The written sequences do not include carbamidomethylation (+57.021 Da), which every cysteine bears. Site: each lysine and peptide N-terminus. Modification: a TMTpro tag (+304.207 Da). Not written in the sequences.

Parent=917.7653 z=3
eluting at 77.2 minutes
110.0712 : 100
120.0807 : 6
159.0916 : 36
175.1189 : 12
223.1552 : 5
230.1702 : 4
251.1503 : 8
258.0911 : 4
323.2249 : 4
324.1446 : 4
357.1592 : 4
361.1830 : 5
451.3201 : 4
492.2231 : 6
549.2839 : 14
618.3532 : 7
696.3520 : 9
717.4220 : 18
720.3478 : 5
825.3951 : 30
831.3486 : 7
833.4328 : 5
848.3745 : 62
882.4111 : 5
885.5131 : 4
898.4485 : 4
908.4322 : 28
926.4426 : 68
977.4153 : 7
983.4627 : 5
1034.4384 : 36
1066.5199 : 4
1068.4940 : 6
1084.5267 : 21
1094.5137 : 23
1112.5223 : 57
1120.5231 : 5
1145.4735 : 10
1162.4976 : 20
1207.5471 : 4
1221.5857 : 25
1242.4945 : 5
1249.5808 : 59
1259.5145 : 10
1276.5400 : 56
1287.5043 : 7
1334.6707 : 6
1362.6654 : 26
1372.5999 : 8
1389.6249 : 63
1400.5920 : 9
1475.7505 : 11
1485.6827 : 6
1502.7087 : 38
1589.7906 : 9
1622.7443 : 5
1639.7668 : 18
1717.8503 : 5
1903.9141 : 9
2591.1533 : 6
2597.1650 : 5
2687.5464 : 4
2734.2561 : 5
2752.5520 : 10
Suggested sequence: EDFETWHLLNQGEPCVMGER (near certain)
Chemical formula: C113[13C]7H180N30[15N]2O38S2
Monoisotopic mass: 2750.2753 Da
Mass error: -0.5 ppm
Explained intensity: 88%
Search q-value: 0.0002
Residues whose order the peaks leave open: E1-D2, P14-V16, G18-E19
Marked peaks: 110.0712 -> immonium H; 120.0807 -> immonium F; 159.0916 -> immonium W; 175.1189 -> y1; 223.1552 -> internal HL-28; 251.1503 -> internal HL; 258.0911 -> internal PC; 324.1446 -> internal WH; 357.1592 -> internal PCV; 361.1830 -> y3; 492.2231 -> y4; 549.2839 -> b2; 696.3520 -> b3; 825.3951 -> b4; 831.3486 -> y7-17; 848.3745 -> y7; 898.4485 -> a5; 908.4322 -> b5-18; 926.4426 -> b5; 977.4153 -> y8; 1034.4384 -> y9; 1084.5267 -> a6; 1094.5137 -> b6-18; 1112.5223 -> b6; 1145.4735 -> y10-17; 1162.4976 -> y10; 1221.5857 -> a7; 1249.5808 -> b7; 1259.5145 -> y11-17; 1276.5400 -> y11; 1334.6707 -> a8; 1362.6654 -> b8; 1372.5999 -> y12-17; 1389.6249 -> y12; 1475.7505 -> b9; 1485.6827 -> y13-17; 1502.7087 -> y13; 1589.7906 -> b10; 1622.7443 -> y14-17; 1639.7668 -> y14; 1717.8503 -> b11; 1903.9141 -> b13

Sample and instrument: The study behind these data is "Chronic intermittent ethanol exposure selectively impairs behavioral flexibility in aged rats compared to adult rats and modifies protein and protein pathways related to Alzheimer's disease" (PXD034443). Taxonomy: Rattus norvegicus. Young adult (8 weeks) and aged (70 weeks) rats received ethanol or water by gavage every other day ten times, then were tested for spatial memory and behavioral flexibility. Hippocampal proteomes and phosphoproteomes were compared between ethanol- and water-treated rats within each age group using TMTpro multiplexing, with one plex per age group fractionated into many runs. Digestion was done with trypsin. Spectrometer: Q Exactive HF.